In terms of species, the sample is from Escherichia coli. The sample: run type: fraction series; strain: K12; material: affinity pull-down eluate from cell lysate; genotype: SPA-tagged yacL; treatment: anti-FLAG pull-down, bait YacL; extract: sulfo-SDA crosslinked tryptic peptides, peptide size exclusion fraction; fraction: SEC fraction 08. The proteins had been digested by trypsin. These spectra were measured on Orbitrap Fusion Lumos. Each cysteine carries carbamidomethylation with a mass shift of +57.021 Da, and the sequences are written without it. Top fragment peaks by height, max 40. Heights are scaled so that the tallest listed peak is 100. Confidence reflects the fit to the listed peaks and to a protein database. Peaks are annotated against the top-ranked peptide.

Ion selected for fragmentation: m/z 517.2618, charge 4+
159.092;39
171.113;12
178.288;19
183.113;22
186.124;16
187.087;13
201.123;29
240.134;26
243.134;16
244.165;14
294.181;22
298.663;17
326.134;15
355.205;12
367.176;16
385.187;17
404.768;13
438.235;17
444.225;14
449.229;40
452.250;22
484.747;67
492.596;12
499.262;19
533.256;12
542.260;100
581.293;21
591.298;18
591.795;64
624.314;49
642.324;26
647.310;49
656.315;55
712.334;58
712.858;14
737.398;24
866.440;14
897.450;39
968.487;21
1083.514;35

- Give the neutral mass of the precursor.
  A neutral mass of 2065.018 Da follows from (m/z − 1.00728) × 4.

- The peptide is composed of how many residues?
  Residues: 18.

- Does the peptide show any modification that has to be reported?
  No reportable modification.

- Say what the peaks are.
  y2 +FK 294.18, y4 +GT 452.25, y5 +E 581.29, y6 +M 712.33, y8 +GK 897.45, y8^2+ 449.23, y9 +A 968.49, y9^2+ 484.75, y10 +D 1083.51, y10^2+ 542.26, y11^2+ +V 591.80, y12^2+ +E 656.32, y13^2+ +L 712.86, b5 642.32, y10-H2O^2+ 533.26, y12-H2O^2+ 647.31, b2-H2O 240.13, b4-H2O 438.24, b5-H2O 624.31, b6-H2O 737.40, b7-H2O 866.44, int(GK) 186.12, int(LE) 243.13, int(PTW-H2O) 367.18, int(PTW) 385.19, Imm-W 159.09

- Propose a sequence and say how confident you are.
  EKPTWLEVDAGKMEGTFK (prob. 99%)